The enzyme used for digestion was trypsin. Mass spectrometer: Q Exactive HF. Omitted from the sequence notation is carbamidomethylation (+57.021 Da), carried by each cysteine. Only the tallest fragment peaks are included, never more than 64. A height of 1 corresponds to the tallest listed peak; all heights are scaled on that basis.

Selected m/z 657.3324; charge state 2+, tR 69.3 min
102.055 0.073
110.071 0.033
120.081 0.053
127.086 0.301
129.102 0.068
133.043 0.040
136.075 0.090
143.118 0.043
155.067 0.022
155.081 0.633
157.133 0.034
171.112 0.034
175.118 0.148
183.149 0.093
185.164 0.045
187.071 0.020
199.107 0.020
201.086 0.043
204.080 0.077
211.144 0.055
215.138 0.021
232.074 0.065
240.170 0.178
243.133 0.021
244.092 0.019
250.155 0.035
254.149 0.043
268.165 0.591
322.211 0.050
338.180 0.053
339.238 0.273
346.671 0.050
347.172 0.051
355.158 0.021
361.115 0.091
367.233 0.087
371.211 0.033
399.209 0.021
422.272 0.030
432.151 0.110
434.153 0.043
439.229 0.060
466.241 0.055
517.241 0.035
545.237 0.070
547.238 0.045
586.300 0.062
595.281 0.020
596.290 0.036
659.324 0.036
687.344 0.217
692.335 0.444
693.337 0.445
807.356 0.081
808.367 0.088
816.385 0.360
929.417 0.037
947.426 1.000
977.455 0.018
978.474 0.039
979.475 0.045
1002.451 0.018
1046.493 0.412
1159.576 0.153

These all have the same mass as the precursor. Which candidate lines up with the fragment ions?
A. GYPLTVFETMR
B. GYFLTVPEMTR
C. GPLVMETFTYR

Option C.

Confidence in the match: confident, 99%
Peak identities:
ion	m/z
y1+	175.118
y2+	338.180
y3+	439.229
y4+	586.300
y5+	687.344
y6+	816.385
y7+	947.426
y8+	1046.493
y9+	1159.576
b2+	155.081
b3+	268.165
b4+	367.233
y7-H2O+	929.417
b3-H2O+	250.155
a2+	127.086
a3+	240.170
a4+	339.238
internal PL-CO	183.149
internal PL	211.144
imm(E)	102.055
imm(F)	120.081
imm(Y)	136.075